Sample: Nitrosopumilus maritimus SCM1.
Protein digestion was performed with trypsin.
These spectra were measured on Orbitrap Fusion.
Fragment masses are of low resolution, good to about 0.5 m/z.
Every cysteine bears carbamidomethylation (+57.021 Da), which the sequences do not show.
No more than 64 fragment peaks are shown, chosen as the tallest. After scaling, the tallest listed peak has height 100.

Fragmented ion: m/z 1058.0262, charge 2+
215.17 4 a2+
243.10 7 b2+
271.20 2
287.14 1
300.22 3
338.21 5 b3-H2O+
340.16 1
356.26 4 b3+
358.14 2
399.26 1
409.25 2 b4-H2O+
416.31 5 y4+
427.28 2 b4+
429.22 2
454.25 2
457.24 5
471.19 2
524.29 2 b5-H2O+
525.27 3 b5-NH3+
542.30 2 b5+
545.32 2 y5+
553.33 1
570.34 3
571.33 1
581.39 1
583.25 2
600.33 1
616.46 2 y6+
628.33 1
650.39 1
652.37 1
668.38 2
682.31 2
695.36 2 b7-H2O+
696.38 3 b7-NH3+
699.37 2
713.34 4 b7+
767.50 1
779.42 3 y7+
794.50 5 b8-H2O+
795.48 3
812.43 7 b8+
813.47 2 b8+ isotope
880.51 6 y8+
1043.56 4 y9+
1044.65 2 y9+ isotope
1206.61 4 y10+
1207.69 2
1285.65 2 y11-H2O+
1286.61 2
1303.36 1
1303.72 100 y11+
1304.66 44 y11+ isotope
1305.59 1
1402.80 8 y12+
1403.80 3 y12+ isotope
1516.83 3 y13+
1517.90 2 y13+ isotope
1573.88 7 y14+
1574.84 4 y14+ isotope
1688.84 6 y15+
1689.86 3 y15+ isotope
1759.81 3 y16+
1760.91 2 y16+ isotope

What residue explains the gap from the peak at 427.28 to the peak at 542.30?
Spacing 115.02 -> aspartate (D), residue mass 115.03.

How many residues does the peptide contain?
19 residues.

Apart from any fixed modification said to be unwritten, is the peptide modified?
No.

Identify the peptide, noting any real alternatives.
EILADGNVPYYTYAEGAIR
Chance of being right: 0.99

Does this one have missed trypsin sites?
No missed sites.

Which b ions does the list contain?
b2, b3, b4, b5, b7 and b8.

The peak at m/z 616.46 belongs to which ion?
At m/z 616.46: y6+, corresponding to the last 6 residues (AEGAIR), charge 1+.

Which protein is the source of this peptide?
4-hydroxybutyrate--CoA ligase [ADP-forming] (Nmar_0206, A9A1Y1), residues 423 to 441.